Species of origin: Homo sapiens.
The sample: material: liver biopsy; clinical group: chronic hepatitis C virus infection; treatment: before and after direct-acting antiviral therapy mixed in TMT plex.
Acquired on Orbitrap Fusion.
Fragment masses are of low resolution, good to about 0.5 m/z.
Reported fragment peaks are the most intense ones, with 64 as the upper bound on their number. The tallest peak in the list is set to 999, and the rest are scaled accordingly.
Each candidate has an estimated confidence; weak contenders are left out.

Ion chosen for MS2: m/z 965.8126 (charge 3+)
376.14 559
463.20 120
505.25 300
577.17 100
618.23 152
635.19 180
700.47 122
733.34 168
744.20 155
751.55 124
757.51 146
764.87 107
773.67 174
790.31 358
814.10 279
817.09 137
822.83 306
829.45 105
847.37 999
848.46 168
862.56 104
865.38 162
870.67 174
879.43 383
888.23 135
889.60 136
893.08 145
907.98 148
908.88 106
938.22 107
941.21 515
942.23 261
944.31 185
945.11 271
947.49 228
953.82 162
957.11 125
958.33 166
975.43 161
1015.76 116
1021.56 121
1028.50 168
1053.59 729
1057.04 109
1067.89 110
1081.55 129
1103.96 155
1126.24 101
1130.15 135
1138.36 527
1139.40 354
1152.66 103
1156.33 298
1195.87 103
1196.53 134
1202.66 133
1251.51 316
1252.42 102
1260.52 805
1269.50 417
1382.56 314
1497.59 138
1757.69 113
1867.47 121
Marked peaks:
| m/z | ion |
|---|---|
| 376.14 | y(1) +K[TMT6plex] |
| 505.25 | y(2) +E |
| 618.23 | y(3) +L |
| 733.34 | y(4) +D |
| 790.31 | y(5) +G |
| 847.37 | y(6) +G |
| 975.43 | y(7) +Q |
| 1251.51 | y(9) +IY |
| 757.51 | y(11)++ +DM[Oxidation] |
| 941.21 | b(6) |
| 1156.33 | b(8) +SQ |
| 1269.50 | b(9) +I |
| 635.19 | b(9)++ |
| 1382.56 | b(10) +L |
| 1497.59 | b(11) +D |
| 822.83 | b(12)++ +M[Oxidation] |
| 1757.69 | b(13) +I |
| 879.43 | b(13)++ |
| 1053.59 | b(16)++ +YQG |
| 1196.53 | b(19)++ +GDL |
| 1260.52 | b(20)++ +E |
| 958.33 | y(7)-NH3 |
| 744.20 | b(5)-H3PO4 |
| 700.47 | b(11)-H3PO4++ |
| 773.67 | b(12)-H3PO4++ |
| 870.67 | y(13)++ or b(13)-H2O++ |
| 1138.36 | y(8) or b(8)-H2O |
| 848.46 | y(6) M+1 |
| 942.23 | b(6) M+1 |
Top candidate: [TMT6plex]-SGTT[Phospho]WVSQILDM[Oxidation]IYQGGDLEK[TMT6plex] (very low); alternatively [TMT6plex]-SGT[Phospho]TWVSQILDM[Oxidation]IYQGGDLEK[TMT6plex] (very low); alternatively [TMT6plex]-S[Phospho]GTTWVSQILDM[Oxidation]IYQGGDLEK[TMT6plex] (very low); alternatively [TMT6plex]-SGTTWVS[Phospho]QILDM[Oxidation]IYQGGDLEK[TMT6plex] (very low)